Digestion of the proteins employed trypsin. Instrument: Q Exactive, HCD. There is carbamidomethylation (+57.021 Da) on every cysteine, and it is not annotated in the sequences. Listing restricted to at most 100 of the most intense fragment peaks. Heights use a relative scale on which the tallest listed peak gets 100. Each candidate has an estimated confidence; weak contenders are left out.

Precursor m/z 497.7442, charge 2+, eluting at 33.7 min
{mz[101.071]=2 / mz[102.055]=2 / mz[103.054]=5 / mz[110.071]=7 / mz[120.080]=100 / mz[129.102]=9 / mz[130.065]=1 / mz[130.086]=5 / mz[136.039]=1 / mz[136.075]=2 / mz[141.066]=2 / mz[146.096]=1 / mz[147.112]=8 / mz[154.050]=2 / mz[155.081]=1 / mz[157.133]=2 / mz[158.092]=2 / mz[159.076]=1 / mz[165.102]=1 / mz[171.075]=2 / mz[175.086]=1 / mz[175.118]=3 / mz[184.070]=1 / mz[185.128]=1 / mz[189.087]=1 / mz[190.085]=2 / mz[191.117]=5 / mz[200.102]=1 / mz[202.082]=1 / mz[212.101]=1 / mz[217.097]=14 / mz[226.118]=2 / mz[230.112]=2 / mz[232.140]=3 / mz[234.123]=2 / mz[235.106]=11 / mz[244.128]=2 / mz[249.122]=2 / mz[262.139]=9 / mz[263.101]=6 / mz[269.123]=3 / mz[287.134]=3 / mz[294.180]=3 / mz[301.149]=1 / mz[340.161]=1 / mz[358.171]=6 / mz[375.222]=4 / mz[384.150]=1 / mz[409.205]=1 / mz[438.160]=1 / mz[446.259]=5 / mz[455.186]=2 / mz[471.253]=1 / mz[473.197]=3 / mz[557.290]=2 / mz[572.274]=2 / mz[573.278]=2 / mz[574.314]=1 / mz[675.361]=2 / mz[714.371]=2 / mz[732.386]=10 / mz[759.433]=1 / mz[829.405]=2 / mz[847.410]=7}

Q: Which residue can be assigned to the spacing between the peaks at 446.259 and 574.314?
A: A difference of 128.055 is observed; it matches glutamine (Q), residue mass 128.059.

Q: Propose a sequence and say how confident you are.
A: FDGTQAIDK (confidence 99%)

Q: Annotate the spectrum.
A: {"y1 +K": 147.112, "y2 +D": 262.139, "y3 +I": 375.222, "y4 +A": 446.259, "y5 +Q": 574.314, "y6 +T": 675.361, "y7 +G": 732.386, "y8 +D": 847.410, "b2 +FD": 263.101, "y1-H2O": 129.102, "y1-NH3": 130.086, "y2-H2O": 244.128, "y5-NH3": 557.290, "y7-H2O": 714.371, "y8-H2O": 829.405, "a2": 235.106, "int GT-H2O": 141.066, "int AI-CO": 157.133, "int GT": 159.076, "int AI": 185.128, "int QA": 200.102, "int TQ-H2O": 212.101, "int TQ": 230.112, "int GTQ-H2O": 269.123, "int GTQ": 287.134, "int TQA": 301.149, "int GTQA": 358.171, "imm(Q)": 101.071, "imm(F)": 120.080}

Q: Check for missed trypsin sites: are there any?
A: The peptide contains none.

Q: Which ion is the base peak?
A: m/z 120.080 is identified as imm(F), representing the immonium ion of phenylalanine.

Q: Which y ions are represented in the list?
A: y1, y2, y3, y4, y5, y6, y7 and y8.

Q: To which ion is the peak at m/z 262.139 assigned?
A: You are looking at y2 at m/z 262.139, which corresponds to the last 2 residues (DK), charge 1+.